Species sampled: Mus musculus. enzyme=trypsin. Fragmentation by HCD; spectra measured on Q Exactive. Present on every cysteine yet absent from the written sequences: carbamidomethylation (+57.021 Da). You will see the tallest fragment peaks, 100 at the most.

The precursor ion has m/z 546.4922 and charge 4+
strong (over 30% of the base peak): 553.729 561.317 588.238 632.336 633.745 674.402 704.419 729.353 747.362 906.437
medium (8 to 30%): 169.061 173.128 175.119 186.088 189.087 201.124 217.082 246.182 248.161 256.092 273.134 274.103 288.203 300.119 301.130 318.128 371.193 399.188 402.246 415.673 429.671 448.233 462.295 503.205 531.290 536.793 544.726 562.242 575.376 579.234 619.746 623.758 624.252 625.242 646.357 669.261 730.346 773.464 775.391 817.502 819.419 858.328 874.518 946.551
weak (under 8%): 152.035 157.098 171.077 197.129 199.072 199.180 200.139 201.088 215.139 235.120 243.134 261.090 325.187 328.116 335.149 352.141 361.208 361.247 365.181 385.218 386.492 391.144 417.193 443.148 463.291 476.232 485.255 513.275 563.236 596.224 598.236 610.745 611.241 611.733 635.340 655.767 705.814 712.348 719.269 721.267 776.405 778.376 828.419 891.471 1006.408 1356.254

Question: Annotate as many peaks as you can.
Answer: y1 175.119, a2 273.134, y2 288.203, b2 301.130, b5-18^2 352.141, y6-18^2 365.181, y3-17 385.218, y3 402.246, b6^2 429.671, b3-18 443.148, b7^2 503.205, y4-18 513.275, y4 531.290, b8-18^2 544.726, b8^2 553.729, y5 632.336, b9^2 633.745, b10^2 669.261, y6-18 729.353, y6 747.362, y7-18 828.419, b6 858.328

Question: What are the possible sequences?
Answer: HYCYPHFTCAVDTENIR
Confidence: 99%
Probably co-isolated: TDTVIILCR, 2+, precursor 545.80. Ions: b2 217.082, b3 318.128, y2 335.149, y3 448.233, y4 561.317, y5 674.402, y7 874.518